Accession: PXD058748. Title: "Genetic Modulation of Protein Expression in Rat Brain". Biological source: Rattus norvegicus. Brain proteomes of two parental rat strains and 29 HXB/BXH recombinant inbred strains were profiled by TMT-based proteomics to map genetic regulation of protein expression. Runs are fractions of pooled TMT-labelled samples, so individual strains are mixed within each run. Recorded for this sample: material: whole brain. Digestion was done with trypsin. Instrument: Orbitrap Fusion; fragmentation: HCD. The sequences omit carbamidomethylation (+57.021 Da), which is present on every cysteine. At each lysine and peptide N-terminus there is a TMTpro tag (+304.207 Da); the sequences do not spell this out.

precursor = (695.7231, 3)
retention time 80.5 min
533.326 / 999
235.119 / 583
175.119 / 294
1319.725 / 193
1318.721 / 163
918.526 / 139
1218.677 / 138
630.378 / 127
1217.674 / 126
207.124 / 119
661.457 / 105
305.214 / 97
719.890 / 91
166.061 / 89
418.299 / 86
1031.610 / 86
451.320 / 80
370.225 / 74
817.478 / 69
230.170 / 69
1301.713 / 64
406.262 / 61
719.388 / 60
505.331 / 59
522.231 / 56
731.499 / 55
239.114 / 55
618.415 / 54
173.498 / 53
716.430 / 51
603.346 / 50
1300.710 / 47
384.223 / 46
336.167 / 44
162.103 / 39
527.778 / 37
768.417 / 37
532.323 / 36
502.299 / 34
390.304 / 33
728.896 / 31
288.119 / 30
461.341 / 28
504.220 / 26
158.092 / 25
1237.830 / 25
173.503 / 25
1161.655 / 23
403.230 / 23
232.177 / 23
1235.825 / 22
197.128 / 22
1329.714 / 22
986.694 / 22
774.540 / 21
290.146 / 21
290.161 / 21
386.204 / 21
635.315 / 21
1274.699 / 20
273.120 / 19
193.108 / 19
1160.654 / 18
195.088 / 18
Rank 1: LDPHTGELTTLTVLDR [very strong, 99%]
PTMs: only the fixed ones
Monoisotopic mass: 2084.1438 Da
Error: +1.7 ppm
Share of listed intensity explained: 79%
Interpreted peaks: b2 at 533.326; int. PH at 235.119; y1 at 175.119; y12 isotope at 1319.725; y12 at 1318.721; y8 at 918.526; y11 isotope at 1218.677; b3 at 630.378; y11 at 1217.674; int. PH-CO at 207.124; whole tag at 305.214; y13-H2O++ isotope at 719.890; b1 at 418.299; y9 at 1031.610; y7 at 817.478; y12-H2O isotope at 1301.713; y13-H2O++ at 719.388; a2 at 505.331; int. PHTGE at 522.231; int. HT at 239.114; y6 at 716.430; y5 at 603.346; y12-H2O at 1300.710; b4++ at 384.223; int. PHT at 336.167; b7++ at 527.778; y4 at 502.299; a1 at 390.304; int. TGE at 288.119; y1-NH3 at 158.092; y10 isotope at 1161.655; y3 at 403.230; y2 at 290.146; y3-NH3 at 386.204; int. PHTGEL at 635.315; y2-NH3 at 273.120; y10 at 1160.654